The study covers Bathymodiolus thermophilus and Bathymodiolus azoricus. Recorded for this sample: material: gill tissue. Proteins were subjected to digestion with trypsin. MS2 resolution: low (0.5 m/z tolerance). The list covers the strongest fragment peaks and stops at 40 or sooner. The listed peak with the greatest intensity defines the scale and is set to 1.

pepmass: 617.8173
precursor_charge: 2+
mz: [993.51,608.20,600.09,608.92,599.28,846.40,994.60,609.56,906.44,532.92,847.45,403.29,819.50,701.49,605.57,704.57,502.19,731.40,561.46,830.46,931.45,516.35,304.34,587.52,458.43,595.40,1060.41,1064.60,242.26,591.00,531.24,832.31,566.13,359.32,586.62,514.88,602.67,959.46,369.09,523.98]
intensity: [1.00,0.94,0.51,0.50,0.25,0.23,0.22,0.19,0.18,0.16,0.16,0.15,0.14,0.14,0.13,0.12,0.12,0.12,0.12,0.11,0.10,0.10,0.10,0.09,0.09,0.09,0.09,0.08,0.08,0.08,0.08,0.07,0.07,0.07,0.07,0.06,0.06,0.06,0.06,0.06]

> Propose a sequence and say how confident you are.
GLASSDSTLVER - 99%

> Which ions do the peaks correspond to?
304.34 (y2) | 403.29 (y3) | 516.35 (y4) | 704.57 (y6) | 819.50 (y7) | 906.44 (y8) | 993.51 (y9) | 1064.60 (y10) | 532.92 (y10^2) | 242.26 (b3) | 531.24 (b6) | 832.31 (b9) | 931.45 (b10) | 1060.41 (b11) | 523.98 (y10-18^2) | 608.92 (p-18^2) | 994.60 (y9 M+1)

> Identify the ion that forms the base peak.
m/z 993.51 is assigned as y9, that is, the last 9 residues (SSDSTLVER), charge 1+.